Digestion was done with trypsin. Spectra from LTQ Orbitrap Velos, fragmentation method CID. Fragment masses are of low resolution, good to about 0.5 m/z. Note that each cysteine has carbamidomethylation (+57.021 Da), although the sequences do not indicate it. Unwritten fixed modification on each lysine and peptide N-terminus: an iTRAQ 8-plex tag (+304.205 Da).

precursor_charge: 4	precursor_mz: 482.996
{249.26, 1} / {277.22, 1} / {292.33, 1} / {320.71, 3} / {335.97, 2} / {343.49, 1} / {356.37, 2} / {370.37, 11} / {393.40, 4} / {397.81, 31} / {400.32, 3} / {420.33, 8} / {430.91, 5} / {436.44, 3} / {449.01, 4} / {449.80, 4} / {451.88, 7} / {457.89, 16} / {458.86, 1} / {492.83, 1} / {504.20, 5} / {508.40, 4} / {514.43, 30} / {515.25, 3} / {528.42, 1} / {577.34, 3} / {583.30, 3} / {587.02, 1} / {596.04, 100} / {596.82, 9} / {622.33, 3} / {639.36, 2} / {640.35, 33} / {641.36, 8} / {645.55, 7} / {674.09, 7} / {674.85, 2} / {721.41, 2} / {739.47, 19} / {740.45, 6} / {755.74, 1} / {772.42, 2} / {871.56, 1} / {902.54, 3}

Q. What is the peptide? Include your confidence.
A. DYGVYLEDSGHTLR [high]

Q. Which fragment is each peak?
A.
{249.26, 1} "?" / {277.22, 1} "?" / {292.33, 1} "?" / {320.71, 3} "?" / {335.97, 2} "?" / {343.49, 1} "?" / {356.37, 2} "?" / {370.37, 11} "b4(2+)" / {393.40, 4} "y7(2+)" / {397.81, 31} "y10(3+)" / {400.32, 3} "?" / {420.33, 8} "b1" / {430.91, 5} "?" / {436.44, 3} "?" / {449.01, 4} "?" / {449.80, 4} "?" / {451.88, 7} "?" / {457.89, 16} "y8(2+)" / {458.86, 1} "?" / {492.83, 1} "?" / {504.20, 5} "?" / {508.40, 4} "?" / {514.43, 30} "y9(2+)" / {515.25, 3} "?" / {528.42, 1} "?" / {577.34, 3} "?" / {583.30, 3} "?" / {587.02, 1} "?" / {596.04, 100} "y10(2+)" / {596.82, 9} "?" / {622.33, 3} "b3-H2O" / {639.36, 2} "?" / {640.35, 33} "b3" / {641.36, 8} "b3+i" / {645.55, 7} "y11(2+)" / {674.09, 7} "?" / {674.85, 2} "?" / {721.41, 2} "b4-H2O" / {739.47, 19} "b4" / {740.45, 6} "b4+i" / {755.74, 1} "?" / {772.42, 2} "?" / {871.56, 1} "?" / {902.54, 3} "b5"

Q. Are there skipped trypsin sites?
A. It has none.

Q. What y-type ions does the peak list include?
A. y7, y8, y9, y10 and y11.